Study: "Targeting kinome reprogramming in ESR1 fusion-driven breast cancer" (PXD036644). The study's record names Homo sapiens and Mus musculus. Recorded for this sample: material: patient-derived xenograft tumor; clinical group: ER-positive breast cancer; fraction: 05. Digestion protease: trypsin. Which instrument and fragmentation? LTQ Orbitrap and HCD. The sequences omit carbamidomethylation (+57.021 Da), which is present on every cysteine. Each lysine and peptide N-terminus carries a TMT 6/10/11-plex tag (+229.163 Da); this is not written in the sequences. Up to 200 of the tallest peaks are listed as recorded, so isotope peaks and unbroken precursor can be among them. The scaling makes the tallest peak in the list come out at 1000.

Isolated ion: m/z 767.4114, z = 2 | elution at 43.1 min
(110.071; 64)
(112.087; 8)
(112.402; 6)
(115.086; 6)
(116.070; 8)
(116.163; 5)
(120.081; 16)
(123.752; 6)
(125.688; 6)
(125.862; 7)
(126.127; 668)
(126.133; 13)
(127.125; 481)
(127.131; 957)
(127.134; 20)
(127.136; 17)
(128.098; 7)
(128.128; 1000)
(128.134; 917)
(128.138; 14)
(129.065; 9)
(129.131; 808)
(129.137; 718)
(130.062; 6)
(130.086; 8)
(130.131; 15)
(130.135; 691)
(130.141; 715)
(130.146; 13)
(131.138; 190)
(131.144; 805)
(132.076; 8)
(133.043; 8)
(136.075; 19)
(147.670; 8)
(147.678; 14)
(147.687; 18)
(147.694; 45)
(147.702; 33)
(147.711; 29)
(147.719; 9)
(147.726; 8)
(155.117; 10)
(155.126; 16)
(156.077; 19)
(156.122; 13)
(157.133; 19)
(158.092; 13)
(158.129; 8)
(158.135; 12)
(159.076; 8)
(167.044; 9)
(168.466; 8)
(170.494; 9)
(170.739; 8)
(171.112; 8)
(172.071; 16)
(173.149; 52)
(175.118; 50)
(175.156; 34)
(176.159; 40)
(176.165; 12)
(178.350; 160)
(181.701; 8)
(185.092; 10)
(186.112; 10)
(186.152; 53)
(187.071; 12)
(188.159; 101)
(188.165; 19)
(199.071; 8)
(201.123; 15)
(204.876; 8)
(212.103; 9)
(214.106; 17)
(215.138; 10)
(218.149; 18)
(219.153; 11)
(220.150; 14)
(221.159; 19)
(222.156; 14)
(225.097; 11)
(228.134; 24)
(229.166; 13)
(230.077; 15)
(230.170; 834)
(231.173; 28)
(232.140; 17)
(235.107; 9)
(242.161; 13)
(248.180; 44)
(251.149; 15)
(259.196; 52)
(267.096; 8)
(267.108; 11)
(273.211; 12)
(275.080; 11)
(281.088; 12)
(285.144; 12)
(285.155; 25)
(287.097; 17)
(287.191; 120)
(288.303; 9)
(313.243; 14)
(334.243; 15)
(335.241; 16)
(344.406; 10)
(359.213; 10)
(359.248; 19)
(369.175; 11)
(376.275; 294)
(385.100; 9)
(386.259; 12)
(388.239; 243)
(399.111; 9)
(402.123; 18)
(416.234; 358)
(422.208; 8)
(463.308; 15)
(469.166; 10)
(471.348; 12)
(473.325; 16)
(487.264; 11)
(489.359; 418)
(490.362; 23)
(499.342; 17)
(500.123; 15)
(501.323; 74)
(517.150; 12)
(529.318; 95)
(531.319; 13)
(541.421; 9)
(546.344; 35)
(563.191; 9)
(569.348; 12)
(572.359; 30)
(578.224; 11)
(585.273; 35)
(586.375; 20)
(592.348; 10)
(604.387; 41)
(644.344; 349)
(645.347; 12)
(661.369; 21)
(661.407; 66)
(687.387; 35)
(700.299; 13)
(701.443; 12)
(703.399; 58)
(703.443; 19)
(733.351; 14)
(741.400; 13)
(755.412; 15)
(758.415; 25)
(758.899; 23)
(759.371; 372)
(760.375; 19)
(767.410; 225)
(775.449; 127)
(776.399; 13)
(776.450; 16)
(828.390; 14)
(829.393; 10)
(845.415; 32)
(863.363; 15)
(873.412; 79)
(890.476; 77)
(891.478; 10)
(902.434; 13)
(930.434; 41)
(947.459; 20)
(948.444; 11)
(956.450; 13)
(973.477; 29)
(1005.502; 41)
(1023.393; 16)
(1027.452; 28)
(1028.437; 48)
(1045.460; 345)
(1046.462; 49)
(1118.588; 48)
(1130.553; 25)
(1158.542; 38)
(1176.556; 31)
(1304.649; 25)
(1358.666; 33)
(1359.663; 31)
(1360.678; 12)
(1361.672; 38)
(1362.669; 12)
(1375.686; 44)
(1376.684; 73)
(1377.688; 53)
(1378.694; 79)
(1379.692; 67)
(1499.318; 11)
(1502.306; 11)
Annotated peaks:
- reporter ion, 128.13
- reporter ion, 127.13
- reporter ion, 128.13
- whole tag, 230.17
- reporter ion, 129.13
- reporter ion, 131.14
- reporter ion, 129.14
- reporter ion, 130.14
- reporter ion, 130.14
- reporter ion, 126.13
- reporter ion, 127.13
- y2, 489.36
- b5, 759.37
- b2, 416.23
- b4, 644.34
- b8, 1045.46
- y1, 376.28
- a2, 388.24
- prec++, 767.41
- reporter ion, 131.14
- y5, 775.45
- b1, 287.19
- b3, 529.32
- b6, 873.41
- y6, 890.48
- a3, 501.32
- y4, 661.41
- a1, 259.20
- b8 isotope, 1046.46
- y8, 1118.59
- b8-NH3, 1028.44
- b7, 930.43
- y3, 604.39
- y7, 1005.50
- b9, 1158.54
- a6, 845.42
- whole tag isotope, 231.17
- b8-H2O, 1027.45
- a9, 1130.55
- y2 isotope, 490.36
- prec-NH3++, 758.90
- reporter ion, 127.13
- y3-H2O, 586.38
- y1-NH3, 359.25
- b5 isotope, 760.38
- int DDNG, 402.12
- int DNG, 287.10
- reporter ion, 127.14
- int NG, 172.07
- y5 isotope, 776.45
- reporter ion, 130.13
- int DN, 230.08
- reporter ion, 128.14
- reporter ion, 130.15
- a7, 902.43
- reporter ion, 126.13
- b4 isotope, 645.35
- y2-H2O, 471.35
- y6 isotope, 891.48
Candidate: GELDDNGDLK
Confidence in the match: high, 99%
PTMs: only the fixed ones; Monoisotopic mass: 1532.8088 Da; Matched intensity: 82%; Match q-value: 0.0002